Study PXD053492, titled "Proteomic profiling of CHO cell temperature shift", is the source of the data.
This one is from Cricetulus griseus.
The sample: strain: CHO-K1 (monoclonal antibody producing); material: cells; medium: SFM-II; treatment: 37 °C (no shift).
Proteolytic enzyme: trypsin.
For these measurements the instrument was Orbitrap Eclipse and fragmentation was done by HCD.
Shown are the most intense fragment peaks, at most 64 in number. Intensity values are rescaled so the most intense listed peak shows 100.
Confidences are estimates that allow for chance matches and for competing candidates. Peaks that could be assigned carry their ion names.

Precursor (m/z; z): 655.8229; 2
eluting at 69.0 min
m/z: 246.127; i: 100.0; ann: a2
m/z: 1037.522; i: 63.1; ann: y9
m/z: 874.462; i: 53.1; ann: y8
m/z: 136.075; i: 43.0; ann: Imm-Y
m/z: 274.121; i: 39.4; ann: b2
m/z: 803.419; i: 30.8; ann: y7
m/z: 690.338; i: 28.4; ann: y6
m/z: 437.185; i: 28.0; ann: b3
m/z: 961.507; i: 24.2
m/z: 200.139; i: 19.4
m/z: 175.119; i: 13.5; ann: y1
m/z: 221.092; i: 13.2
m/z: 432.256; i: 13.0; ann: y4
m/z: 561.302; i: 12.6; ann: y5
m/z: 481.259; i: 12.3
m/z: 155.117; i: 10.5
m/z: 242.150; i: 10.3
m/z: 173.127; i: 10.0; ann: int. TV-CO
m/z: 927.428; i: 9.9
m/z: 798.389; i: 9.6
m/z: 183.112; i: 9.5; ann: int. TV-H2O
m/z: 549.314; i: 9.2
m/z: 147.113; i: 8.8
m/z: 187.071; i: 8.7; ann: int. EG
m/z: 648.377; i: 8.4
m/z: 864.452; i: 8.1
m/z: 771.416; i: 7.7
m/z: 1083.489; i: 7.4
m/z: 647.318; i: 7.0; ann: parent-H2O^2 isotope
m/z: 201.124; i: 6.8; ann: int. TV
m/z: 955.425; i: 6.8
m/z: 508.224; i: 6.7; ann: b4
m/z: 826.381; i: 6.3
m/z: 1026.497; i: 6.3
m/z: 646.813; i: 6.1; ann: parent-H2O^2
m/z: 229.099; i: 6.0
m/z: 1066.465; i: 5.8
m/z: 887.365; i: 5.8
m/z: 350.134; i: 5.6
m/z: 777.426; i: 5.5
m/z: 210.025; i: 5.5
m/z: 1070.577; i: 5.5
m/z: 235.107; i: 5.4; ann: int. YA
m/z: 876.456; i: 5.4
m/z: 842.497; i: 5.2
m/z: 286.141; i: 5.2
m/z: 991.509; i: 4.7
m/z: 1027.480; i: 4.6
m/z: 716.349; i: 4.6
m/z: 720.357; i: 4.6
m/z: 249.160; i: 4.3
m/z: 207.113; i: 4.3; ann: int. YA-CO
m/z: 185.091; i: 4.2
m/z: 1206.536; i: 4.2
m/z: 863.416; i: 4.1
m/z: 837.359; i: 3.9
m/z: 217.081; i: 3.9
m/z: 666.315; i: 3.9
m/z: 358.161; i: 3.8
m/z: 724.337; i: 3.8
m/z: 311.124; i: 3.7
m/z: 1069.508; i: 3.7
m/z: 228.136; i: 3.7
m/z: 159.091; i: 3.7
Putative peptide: C[+57.0215]LYALEEGTVR - very strong
Mods: carbamidomethylation on C1 | Intensity explained: 62% | Bonds covered: 7 of 10 | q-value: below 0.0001 | Measured neutral mass: 1309.631 Da